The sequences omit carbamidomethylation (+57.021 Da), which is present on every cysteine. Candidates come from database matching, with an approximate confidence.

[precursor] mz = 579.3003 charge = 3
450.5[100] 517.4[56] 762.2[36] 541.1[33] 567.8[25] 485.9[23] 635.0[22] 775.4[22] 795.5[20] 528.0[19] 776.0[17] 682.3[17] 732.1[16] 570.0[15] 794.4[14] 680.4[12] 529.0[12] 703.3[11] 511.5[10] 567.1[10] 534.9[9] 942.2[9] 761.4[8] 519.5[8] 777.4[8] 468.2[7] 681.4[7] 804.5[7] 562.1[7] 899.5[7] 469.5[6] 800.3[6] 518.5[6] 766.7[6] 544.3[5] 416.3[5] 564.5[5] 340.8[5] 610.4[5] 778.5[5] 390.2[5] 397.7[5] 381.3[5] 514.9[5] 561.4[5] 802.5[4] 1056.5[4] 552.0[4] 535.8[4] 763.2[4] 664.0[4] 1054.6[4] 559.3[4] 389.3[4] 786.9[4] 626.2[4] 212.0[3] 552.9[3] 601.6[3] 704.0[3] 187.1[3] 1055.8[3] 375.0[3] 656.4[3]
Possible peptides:
1. DASGHLTPYNYTLRK	near certain, 99%
Mods: none
Precursor mass error: +5.8 ppm
Cleavages seen: 12 of 14
Observed mass: 1734.879 Da
Residues whose order the peaks leave open: L6-T7, L13-R14
Labelled peaks: y4 or y13(3+) 517.4 | y14(3+) 541.1 | y10(2+) 635.0 | y13(2+) 775.4 | b14(2+) 795.5 | y8(2+) 528.0 | b7 682.3 | y12(2+) 732.1 | y6 794.4 | y5 680.4 | y11(2+) 703.3 | b8-H2O 761.4 | y6-NH3 777.4 | b5 468.2 | y3 416.3 | b11(2+) 610.4 | y6-NH3 isotope 778.5 | b8(2+) 390.2 | y6(2+) 397.7 | b10 1056.5 | y8 1054.6 | b2 187.1 | y8 isotope 1055.8

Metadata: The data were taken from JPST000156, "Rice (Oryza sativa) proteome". organism=Oryza sativa. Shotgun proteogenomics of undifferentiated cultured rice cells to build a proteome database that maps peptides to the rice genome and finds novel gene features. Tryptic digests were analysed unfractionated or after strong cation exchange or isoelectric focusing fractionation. Sample details: material: undifferentiated cultured cells; extract: tryptic digest; fraction: IEF fraction 5. Proteins were proteolysed with trypsin. Instrument = LTQ Orbitrap. The fragment scans are low resolution (about ±0.5 m/z).